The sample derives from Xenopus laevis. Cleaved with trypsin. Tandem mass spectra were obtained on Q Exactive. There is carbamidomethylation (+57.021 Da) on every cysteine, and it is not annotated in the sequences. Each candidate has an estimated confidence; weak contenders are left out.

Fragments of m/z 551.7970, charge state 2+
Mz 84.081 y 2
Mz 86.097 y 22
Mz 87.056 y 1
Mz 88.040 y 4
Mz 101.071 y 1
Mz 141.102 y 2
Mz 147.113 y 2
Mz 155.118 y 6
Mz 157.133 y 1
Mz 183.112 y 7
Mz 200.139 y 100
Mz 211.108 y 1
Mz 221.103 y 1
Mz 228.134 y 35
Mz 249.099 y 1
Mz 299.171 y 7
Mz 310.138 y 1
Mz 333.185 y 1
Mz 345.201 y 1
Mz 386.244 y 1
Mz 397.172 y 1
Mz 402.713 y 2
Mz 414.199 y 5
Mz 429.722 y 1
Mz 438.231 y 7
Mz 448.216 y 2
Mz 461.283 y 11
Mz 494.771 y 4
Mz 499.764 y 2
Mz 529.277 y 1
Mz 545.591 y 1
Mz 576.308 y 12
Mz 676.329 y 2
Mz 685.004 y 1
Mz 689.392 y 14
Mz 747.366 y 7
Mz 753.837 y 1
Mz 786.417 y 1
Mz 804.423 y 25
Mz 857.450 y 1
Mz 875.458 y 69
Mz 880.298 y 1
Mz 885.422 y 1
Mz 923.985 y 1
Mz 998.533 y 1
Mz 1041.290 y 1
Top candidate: NIADLDSARK (0.99)
PTMs: none | Chemical formula: C45H79N15O17 | Share of listed intensity explained: 88% | Observed mass: 1101.579 Da | Order taken from the database: S7-R9
Annotated peaks: 84.081: immonium K-NH3; 86.097: immonium L/I; 87.056: a1; 88.040: immonium D; 147.113: y1; 200.139: a2; 211.108: b2-NH3; 228.134: b2; 299.171: b3; 345.201: y6(2+); 397.172: b4-NH3; 402.713: y7(2+); 414.199: b4; 429.722: y8-NH3(2+); 438.231: y8(2+); 461.283: y4; 494.771: y9(2+); 576.308: y5; 689.392: y6; 786.417: y7-H2O; 804.423: y7; 857.450: y8-H2O; 875.458: y8